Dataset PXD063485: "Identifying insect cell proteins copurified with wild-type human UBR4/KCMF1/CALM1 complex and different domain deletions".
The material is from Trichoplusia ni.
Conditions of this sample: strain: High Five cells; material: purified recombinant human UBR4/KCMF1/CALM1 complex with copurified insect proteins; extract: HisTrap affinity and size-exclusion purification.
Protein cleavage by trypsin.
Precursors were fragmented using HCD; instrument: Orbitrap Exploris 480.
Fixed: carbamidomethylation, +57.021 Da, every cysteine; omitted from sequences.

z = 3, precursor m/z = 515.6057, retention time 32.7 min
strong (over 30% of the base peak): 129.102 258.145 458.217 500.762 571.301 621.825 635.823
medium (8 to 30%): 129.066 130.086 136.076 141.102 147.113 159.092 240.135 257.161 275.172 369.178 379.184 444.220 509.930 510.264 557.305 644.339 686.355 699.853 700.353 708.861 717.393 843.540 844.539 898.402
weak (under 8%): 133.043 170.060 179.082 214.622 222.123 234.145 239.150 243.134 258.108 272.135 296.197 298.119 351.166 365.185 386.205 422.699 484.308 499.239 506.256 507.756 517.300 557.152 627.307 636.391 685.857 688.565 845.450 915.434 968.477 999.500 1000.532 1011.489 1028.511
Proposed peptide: RDRAEESAILEQK (prob. 0.99)
Monoisotopic mass: 1543.7954 Da
Precursor error: -0.1 ppm
Matched intensity: 62%
Backbone bonds with an ion: 9 of 12
Source protein: THO complex subunit 2 (LOC113508377, A0A7E5X1X0)
Observed mass: 1543.795 Da
Order taken from the database: R1-D2, A4-E6
Matched peaks: {"y1-H2O+": 129.102, "y1-NH3+": 130.086, "y1+": 147.113, "b3++": 214.622, "LE internal": 243.134, "y2-H2O+": 257.161, "EQ internal": 258.108, "y2-NH3+": 258.145, "b2+": 272.135, "y2+": 275.172, "b6++": 379.184, "y3-H2O+": 386.205, "b7++": 422.699, "b8++": 458.217, "parent-NH3+++": 509.930, "parent-NH3+++ isotope": 510.264, "y4+": 517.300, "b10++": 571.301, "b11-NH3++": 627.307, "b11++": 635.823, "b12++": 699.853, "b12++ isotope": 700.353, "b8-NH3+": 898.402, "b8+": 915.434, "b9-NH3+": 1011.489, "b9+": 1028.511}